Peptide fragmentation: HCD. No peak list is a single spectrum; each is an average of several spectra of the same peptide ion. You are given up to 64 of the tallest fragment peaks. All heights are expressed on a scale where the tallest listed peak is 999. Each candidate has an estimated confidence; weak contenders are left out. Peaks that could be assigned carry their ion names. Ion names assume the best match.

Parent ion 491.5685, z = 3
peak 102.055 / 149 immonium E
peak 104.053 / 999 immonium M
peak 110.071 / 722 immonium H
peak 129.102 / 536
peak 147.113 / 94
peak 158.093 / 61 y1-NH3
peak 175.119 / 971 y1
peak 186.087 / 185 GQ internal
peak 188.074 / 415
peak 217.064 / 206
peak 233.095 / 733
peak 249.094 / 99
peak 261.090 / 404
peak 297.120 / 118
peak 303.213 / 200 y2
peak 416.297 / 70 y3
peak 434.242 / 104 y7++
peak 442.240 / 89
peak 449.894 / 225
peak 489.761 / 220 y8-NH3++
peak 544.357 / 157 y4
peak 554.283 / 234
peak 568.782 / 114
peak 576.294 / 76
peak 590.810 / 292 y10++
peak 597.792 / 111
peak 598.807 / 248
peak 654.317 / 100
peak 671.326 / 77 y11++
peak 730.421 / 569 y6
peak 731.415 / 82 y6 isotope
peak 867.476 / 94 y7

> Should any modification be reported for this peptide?
Yep: dioxidation on E2.

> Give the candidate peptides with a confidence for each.
ME[Dioxidation]GQQHGEQLKR
Chance of being right: 0.99
Close rivals: none

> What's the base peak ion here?
m/z 104.053 is immonium M: the immonium ion of methionine.